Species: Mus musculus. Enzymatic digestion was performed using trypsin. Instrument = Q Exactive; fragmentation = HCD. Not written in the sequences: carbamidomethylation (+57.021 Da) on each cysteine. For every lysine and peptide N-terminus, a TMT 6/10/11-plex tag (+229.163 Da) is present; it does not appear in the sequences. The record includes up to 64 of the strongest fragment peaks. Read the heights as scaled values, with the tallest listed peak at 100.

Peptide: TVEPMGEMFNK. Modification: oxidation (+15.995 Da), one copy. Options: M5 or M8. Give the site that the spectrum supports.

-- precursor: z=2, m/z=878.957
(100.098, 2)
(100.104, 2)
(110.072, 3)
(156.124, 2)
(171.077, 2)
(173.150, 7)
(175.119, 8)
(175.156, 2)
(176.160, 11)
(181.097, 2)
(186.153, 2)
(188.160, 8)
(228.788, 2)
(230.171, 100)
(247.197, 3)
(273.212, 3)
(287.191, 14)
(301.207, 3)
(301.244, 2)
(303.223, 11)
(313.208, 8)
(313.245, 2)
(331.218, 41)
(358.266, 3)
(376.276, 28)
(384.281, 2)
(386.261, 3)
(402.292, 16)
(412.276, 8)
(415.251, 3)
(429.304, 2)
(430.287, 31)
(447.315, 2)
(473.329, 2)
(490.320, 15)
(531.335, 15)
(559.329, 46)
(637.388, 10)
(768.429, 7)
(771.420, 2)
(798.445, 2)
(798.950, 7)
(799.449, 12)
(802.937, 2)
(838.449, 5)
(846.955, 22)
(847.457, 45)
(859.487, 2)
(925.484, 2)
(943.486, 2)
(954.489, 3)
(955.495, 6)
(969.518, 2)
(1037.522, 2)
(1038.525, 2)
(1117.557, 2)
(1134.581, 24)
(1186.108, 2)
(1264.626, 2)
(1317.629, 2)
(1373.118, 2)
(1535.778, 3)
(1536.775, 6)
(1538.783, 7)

Take y4 at 768.429 and y6 at 954.489: this evidence fits M5 and not M8. M5 is the site: TVEPM[Oxidation]GEMFNK.

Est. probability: 99%
Peak labels: whole tag (230.17) | b3 (559.33) | b1 (331.22) | b2 (430.29) | y1 (376.28) | y8-CH4SO (1134.58) | parent-CH4SO++ (846.96) | a2 (402.29) | y2 (490.32) | a3 (531.34) | a1 (303.22) | y3 (637.39) | b2-H2O (412.28) | y4 (768.43) | y6 (954.49) | y1-H2O (358.27) | b7-CH4SO (925.48) | b10-CH4SO (1317.63)